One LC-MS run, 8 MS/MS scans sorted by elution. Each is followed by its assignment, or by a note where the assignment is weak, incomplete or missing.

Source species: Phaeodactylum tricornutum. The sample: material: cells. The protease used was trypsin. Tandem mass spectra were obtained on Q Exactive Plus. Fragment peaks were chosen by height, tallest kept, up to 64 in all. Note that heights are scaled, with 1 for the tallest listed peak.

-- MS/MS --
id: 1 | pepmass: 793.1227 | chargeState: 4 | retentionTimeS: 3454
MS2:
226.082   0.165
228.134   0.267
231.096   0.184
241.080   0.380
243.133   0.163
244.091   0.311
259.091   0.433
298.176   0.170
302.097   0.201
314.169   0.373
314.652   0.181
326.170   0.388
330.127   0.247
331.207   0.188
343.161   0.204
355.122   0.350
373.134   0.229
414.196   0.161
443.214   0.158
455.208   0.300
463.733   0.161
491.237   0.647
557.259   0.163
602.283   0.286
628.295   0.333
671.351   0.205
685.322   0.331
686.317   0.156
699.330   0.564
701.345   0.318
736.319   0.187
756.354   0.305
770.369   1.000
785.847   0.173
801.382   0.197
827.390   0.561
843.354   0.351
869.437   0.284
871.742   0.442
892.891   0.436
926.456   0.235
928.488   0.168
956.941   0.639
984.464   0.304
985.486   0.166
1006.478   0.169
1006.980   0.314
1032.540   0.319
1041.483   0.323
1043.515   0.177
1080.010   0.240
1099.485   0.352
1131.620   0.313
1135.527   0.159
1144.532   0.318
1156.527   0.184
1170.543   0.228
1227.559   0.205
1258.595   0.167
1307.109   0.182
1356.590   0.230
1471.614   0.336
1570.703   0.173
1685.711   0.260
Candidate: LAEENPDIEFVKVDVDEADDVAAH[Carbamidomethyl]C[Carbamidomethyl]GVR
Assignment confidence: unlikely
Other contenders: LAEENPDIEFVKVDVDE[Carbamidomethyl]ADDVAAHC[Carbamidomethyl]GVR (unlikely); LAEENPDIEFVKVDVDEAD[Carbamidomethyl]DVAAHC[Carbamidomethyl]GVR (unlikely)
The peaks do not settle the modification site.
Ions assigned under the best match:
m/z 226.082: int(EN-H2O)
m/z 231.096: int(EE-CO)
m/z 241.080: int(EE-H2O)
m/z 243.133: int(IE)
m/z 244.091: int(EN)
m/z 259.091: int(EE)
m/z 302.097: int(ADD)
m/z 314.169: b3
m/z 326.170: int(PDI)
m/z 330.127: int(AEE)
m/z 331.207: y3
m/z 343.161: y5(2+)
m/z 355.122: int(EEN-H2O)
m/z 373.134: int(EEN)
m/z 414.196: y7(2+)
m/z 443.214: b4
m/z 463.733: y8(2+)
m/z 491.237: y4
m/z 557.259: b5
m/z 602.283: int(PDIEF)
m/z 685.322: y5
m/z 701.345: int(PDIEFV)
m/z 736.319: y13(2+)
m/z 756.354: y6
m/z 785.847: y14(2+)
m/z 827.390: y7
m/z 843.354: y15(2+)
m/z 871.742: y23(3+)
m/z 892.891: y16(2+)
m/z 926.456: y8
m/z 956.941: y17(2+)
m/z 1006.478: y18(2+)
m/z 1006.980: y18(2+) iso1
m/z 1041.483: y9
m/z 1080.010: y19(2+)
m/z 1135.527: y20-H2O(2+)
m/z 1144.532: y20(2+)
m/z 1156.527: y10
m/z 1227.559: y11
m/z 1258.595: y22(2+)
m/z 1307.109: y23(2+)
m/z 1356.590: y12
m/z 1471.614: y13
m/z 1570.703: y14
m/z 1685.711: y15

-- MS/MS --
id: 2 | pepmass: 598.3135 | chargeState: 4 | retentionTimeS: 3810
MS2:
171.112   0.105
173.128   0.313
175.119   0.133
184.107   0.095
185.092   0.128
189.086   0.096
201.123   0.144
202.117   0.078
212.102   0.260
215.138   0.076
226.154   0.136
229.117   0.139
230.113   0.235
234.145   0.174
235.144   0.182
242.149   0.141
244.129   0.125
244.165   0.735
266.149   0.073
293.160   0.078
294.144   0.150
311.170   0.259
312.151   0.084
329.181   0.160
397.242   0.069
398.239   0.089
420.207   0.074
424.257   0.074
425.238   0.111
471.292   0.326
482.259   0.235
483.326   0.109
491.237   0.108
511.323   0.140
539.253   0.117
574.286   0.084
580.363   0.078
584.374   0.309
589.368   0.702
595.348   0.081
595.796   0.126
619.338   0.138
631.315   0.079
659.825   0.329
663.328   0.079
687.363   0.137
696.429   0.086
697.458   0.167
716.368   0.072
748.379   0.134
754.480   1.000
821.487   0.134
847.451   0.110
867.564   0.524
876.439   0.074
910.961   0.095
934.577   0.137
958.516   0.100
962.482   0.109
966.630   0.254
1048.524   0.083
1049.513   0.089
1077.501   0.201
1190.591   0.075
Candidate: TSAAKDILSAIGALDDVEKAGESK selected as M+1
Assignment confidence: probable
Matched intensity: 29%; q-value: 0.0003
Ions assigned:
m/z 189.086: b2
m/z 212.102: int(SAA-H2O)
m/z 230.113: int(SAA)
m/z 234.145: y2
m/z 242.149: int(AIG)
m/z 311.170: int(EKA-H2O)
m/z 329.181: int(EKA)
m/z 420.207: y4
m/z 539.253: y10(2+)
m/z 574.286: b6
m/z 595.796: y11(2+)
m/z 619.338: y6
m/z 631.315: y12(2+)
m/z 659.825: y13(2+)
m/z 687.363: b7
m/z 716.368: y14(2+)
m/z 748.379: y7
m/z 847.451: y8
m/z 958.516: b10
m/z 962.482: y9
m/z 1077.501: y10
m/z 1190.591: y11

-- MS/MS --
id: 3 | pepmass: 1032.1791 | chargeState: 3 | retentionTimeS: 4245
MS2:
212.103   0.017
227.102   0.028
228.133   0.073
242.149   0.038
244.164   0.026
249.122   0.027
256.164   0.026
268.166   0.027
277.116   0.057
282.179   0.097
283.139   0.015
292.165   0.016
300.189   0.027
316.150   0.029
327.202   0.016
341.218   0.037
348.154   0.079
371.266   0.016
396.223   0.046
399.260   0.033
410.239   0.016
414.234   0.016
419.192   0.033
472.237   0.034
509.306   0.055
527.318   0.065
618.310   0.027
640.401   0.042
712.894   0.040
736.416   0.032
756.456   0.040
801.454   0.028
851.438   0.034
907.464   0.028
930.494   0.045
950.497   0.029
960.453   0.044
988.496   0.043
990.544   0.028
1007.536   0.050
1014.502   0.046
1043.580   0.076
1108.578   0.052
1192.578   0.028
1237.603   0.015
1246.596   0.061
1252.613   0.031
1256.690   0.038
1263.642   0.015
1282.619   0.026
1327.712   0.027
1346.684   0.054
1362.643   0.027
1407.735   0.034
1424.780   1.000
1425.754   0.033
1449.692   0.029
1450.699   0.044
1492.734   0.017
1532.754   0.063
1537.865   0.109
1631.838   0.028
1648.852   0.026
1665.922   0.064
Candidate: FEALAAPGATFGSGWVWVC[Carbamidomethyl]VNQKGD[Carbamidomethyl]ELK
Assignment confidence: unlikely
Other contenders: FEALAAPGATFGSGWVWVC[Carbamidomethyl]VNQKGDE[Carbamidomethyl]LK (unlikely)
The peaks do not settle the modification site.
Ions assigned under the best match:
m/z 249.122: a2
m/z 277.116: b2
m/z 348.154: b3
m/z 618.310: y5
m/z 988.496: y8
m/z 1237.603: y22-H2O(2+)
m/z 1246.596: y22(2+)
m/z 1346.684: y11
m/z 1532.754: y12
m/z 1631.838: y13

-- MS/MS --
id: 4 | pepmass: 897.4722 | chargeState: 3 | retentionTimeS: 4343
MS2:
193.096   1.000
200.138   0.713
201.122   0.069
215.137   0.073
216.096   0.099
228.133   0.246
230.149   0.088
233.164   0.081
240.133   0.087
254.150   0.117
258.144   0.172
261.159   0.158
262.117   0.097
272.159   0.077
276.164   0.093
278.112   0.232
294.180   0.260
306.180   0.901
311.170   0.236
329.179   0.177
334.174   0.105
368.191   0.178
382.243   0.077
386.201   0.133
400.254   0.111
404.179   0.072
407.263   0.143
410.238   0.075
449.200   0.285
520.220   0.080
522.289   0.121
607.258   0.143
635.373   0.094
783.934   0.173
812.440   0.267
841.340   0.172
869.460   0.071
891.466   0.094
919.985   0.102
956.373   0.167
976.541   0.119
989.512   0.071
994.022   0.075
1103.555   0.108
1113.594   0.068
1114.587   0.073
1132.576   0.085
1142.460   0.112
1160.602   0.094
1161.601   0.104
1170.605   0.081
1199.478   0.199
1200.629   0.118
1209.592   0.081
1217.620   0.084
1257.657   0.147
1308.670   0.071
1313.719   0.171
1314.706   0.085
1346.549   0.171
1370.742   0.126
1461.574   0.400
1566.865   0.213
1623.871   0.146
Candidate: [Carbamidomethyl]-GLTGVYNFTNPGVISHNQVLDLFK
Assignment confidence: likely
Other contenders: GLTGVYNFTNPGVISH[Carbamidomethyl]NQVLDLFK (unlikely)
The peaks do not settle the modification site.
Ions assigned under the best match:
m/z 200.138: a2
m/z 228.133: b2
m/z 240.133: int(TGV-H2O)
m/z 254.150: int(PGV)
m/z 258.144: int(TGV)
m/z 272.159: int(LTG)
m/z 294.180: y2
m/z 311.170: b3-H2O
m/z 329.179: b3
m/z 368.191: b4-H2O
m/z 386.201: b4
m/z 407.263: y3
m/z 522.289: y4
m/z 635.373: y5
m/z 783.934: y14(2+)
m/z 976.541: y8
m/z 1103.555: y19(2+)
m/z 1113.594: y9
m/z 1200.629: y10
m/z 1313.719: y11
m/z 1566.865: y14

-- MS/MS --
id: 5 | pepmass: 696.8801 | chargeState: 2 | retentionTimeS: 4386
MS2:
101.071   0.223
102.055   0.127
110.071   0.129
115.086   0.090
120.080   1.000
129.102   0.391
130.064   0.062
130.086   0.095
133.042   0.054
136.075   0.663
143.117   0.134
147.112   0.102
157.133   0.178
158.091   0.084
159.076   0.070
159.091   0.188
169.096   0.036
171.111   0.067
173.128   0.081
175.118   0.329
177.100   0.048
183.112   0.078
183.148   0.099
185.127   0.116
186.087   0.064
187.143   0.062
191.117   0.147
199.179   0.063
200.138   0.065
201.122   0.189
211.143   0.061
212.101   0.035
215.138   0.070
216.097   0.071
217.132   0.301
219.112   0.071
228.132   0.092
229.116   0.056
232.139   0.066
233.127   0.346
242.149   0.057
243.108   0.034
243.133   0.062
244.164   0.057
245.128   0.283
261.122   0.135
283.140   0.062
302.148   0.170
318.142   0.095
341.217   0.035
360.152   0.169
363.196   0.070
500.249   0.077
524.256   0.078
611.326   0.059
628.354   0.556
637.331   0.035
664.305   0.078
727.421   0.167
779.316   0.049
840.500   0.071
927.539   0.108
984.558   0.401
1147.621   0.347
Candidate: FPYGSLVPLWGR selected as M+1
Assignment confidence: confident
Matched intensity: 60%; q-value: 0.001; Protein: Mitochondrial phosphate carrier protein (PTTT1_LOCUS21320, A0A8J9TC39)
Ions assigned:
m/z 120.080: immonium F
m/z 136.075: immonium Y
m/z 158.091: y1-NH3
m/z 159.091: immonium W
m/z 173.128: int(SL-CO)
m/z 175.118: y1
m/z 183.112: int(SL-H2O)
m/z 183.148: int(PL-CO)
m/z 201.122: int(SL)
m/z 211.143: int(PL)
m/z 217.132: a2
m/z 232.139: y2
m/z 233.127: int(PY-CO)
m/z 245.128: b2
m/z 261.122: int(PY)
m/z 318.142: int(PYG)
m/z 611.326: y5-NH3
m/z 628.354: y5
m/z 727.421: y6
m/z 840.500: y7
m/z 927.539: y8
m/z 984.558: y9
m/z 1147.621: y10

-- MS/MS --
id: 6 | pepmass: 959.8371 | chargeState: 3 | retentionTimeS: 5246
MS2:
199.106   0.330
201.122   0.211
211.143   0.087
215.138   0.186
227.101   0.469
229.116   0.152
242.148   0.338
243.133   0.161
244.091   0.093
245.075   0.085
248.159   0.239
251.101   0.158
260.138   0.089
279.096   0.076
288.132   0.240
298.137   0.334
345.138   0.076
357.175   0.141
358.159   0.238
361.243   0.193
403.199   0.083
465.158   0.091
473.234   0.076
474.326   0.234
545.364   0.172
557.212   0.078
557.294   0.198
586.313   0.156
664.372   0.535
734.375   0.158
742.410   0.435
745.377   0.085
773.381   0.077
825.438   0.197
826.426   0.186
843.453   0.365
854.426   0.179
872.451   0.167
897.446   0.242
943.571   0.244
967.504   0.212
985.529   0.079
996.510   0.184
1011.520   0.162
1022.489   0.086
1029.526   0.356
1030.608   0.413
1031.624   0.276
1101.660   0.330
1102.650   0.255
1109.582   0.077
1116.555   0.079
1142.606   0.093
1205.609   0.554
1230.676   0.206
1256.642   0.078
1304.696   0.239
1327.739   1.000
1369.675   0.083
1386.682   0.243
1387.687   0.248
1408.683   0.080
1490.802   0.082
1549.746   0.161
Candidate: KNTELGVTWLEDYPEASGDLLALLTK selected as M+1
Assignment confidence: confident
Matched intensity: 66%; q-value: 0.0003; Protein: Uroporphyrinogen decarboxylase (hemE, B7GB77)
Ions assigned:
m/z 199.106: int(PE-CO)
m/z 201.122: int(VT)
m/z 215.138: int(LT)
m/z 227.101: int(PE)
m/z 229.116: int(DL)
m/z 243.133: int(EL)
m/z 245.075: int(ED)
m/z 248.159: y2
m/z 251.101: int(DY-CO)
m/z 260.138: int(TW-CO)
m/z 279.096: int(DY)
m/z 288.132: int(TW)
m/z 298.137: int(PEA)
m/z 345.138: int(NTE)
m/z 358.159: int(LED)
m/z 361.243: y3
m/z 473.234: b4
m/z 474.326: y4
m/z 545.364: y5
m/z 586.313: b5
m/z 664.372: y13(2+)
m/z 742.410: b7
m/z 825.438: b8-H2O
m/z 826.426: b8-NH3
m/z 843.453: b8
m/z 943.571: y9
m/z 1011.520: b9-H2O
m/z 1029.526: b9
m/z 1030.608: y10
m/z 1142.606: b10
m/z 1230.676: y12
m/z 1327.739: y13
m/z 1386.682: b12
m/z 1387.687: b12 iso1
m/z 1490.802: y14
m/z 1549.746: b13

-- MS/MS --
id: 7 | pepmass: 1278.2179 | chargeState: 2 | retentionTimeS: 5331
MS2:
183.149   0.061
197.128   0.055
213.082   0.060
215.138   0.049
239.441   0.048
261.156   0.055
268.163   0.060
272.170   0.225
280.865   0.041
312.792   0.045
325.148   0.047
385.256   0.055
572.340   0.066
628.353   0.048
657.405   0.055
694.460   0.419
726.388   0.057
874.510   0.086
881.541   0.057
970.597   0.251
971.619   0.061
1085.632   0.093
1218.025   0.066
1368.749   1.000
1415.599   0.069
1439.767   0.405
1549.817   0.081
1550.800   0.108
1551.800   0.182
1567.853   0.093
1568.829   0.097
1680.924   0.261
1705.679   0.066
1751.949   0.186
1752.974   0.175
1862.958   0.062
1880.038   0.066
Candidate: VLFTTLQALQAPADDLYPVLLPR selected as M+1
Assignment confidence: confident
Matched intensity: 75%; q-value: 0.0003; Protein: Uncharacterized protein (PHATRDRAFT_50441, B7GE47)
Ions assigned:
m/z 197.128: int(PV)
m/z 215.138: int(TL)
m/z 272.170: y2
m/z 385.256: y3
m/z 657.405: b6-H2O
m/z 694.460: y6
m/z 874.510: b8
m/z 970.597: y8
m/z 1085.632: y9
m/z 1368.749: y12
m/z 1439.767: y13
m/z 1549.817: y14-H2O
m/z 1550.800: y14-NH3
m/z 1551.800: y14-NH3 iso1
m/z 1567.853: y14
m/z 1680.924: y15
m/z 1751.949: y16
m/z 1880.038: y17

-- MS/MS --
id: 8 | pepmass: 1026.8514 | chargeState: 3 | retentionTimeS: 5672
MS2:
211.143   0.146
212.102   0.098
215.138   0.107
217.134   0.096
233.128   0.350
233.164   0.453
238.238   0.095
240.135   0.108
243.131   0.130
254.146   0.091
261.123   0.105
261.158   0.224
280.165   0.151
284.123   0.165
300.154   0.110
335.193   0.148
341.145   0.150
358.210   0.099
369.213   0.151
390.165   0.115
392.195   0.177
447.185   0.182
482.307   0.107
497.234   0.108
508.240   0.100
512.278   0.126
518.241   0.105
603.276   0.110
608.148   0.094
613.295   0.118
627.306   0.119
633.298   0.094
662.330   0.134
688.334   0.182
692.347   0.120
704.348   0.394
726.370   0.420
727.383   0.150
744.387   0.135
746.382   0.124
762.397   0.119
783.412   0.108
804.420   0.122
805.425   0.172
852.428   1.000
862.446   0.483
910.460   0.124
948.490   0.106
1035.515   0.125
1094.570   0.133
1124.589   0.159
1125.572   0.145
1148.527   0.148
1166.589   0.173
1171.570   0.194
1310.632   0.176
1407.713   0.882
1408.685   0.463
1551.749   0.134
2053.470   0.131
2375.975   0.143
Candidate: FLSQPFFVAEIFTGSPGEYVSLED[Carbamidomethyl]TIK
Assignment confidence: unlikely
Other contenders: FLSQPFFVAEIFTGSPGEYVSLE[Carbamidomethyl]DTIK (unlikely)
The peaks do not settle the modification site.
Ions assigned under the best match:
m/z 233.164: a2
m/z 261.158: b2
m/z 284.123: int(PGE)
m/z 300.154: int(VAE)
m/z 392.195: int(PFF)
m/z 447.185: int(PGEY)
m/z 627.306: y10(2+)
m/z 662.330: y5
m/z 704.348: y12(2+)
m/z 862.446: y7
m/z 948.490: b8-H2O
m/z 1124.589: y9
m/z 1166.589: b10
m/z 1171.570: y21-NH3(2+)
m/z 1310.632: y11
m/z 1407.713: y12
m/z 1551.749: y14